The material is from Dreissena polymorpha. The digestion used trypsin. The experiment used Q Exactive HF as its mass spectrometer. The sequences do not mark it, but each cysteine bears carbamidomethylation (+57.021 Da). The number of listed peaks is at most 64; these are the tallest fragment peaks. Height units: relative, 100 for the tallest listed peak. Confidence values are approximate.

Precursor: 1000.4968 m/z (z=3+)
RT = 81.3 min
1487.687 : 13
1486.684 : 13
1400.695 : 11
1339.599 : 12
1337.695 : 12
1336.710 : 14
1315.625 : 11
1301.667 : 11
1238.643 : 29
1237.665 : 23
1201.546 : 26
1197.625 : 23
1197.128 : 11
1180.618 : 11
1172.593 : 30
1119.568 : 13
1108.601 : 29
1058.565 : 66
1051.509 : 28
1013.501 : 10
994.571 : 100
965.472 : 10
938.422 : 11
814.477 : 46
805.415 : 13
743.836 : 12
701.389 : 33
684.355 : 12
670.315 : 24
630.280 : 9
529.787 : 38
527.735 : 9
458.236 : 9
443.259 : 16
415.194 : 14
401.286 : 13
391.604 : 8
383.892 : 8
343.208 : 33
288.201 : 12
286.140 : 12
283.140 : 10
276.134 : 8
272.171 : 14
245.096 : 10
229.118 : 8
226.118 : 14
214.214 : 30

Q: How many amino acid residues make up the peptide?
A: Its length is 26 residues.

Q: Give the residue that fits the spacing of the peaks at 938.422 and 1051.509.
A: The difference is 113.087, which corresponds to leucine or isoleucine (L/I), residue mass 113.084.

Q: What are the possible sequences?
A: LGDPAEFAHLCQFIVENPM[+15.9949]INGEIIR
Conf.: very strong
Competing matches: none

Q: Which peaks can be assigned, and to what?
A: 1058.565 y(9) | 814.477 y(7) | 529.787 y(9)++ | 701.389 y(6) | 1172.593 y(10) | 1108.601 y(10)-CH4SO | 1051.509 b(10) | 670.315 b(12)++ | 1336.710 y(12)-CH4SO | 1487.687 b(13) iso1 | 1486.684 b(13) | 401.286 y(3) | 743.836 b(13)++ | 286.140 b(3) | 1339.599 b(12) | 684.355 y(6)-NH3 | 288.201 y(2) | 938.422 b(9) | 1400.695 y(12) | 1301.667 y(11) | 245.096 int(PM[+15.9949]) | 229.118 int(VE) | 276.134 int(QF)

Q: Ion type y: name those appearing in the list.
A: y2, y3, y6, y7, y9, y10, y11 and y12.

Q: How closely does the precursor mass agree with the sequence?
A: The calculated m/z is 1000.4966, so the error is +0.2 ppm.